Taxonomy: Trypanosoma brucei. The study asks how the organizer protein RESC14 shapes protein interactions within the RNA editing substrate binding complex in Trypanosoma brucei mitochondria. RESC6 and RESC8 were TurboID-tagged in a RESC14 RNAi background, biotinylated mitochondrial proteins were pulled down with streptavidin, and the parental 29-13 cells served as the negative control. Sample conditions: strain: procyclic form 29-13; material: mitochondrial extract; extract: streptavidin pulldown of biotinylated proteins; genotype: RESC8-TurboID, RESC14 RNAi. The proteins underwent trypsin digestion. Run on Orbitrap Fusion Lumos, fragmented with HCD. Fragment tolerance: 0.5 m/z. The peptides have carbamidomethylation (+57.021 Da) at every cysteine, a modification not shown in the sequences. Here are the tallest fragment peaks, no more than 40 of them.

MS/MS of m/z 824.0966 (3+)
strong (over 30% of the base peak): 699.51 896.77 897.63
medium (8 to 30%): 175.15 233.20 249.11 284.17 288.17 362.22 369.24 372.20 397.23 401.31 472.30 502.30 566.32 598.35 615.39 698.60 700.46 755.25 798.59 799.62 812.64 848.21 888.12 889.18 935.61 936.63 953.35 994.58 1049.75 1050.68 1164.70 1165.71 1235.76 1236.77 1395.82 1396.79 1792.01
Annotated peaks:
175.15 y1
288.17 y2
401.31 y3
472.30 y4
566.32 b5
598.35 y16 3+
698.60 y12 2+
699.51 y6
700.46 y6 M+1
755.25 y13 2+
798.59 y7
799.62 y7 M+1
812.64 y14 2+
848.21 y15 2+
896.77 y16 2+
935.61 y8
936.63 y8 M+1
953.35 y17 2+
1049.75 y9
1050.68 y9 M+1
1164.70 y10
1165.71 y10 M+1
1235.76 y11
1236.77 y11 M+1
1395.82 y12
1396.79 y12 M+1
1792.01 y16
Peptide: IGFTM[Oxidation]LPADLCADNHVNLALLR, probability 99%
Modifications: oxidation on M5; Formula: C108H176N30O32S2; Calculated mass: 2469.2508 Da; Share of listed intensity explained: 70%; Bonds covered: 16 of 21; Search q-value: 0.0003; Neutral mass: 2469.268 Da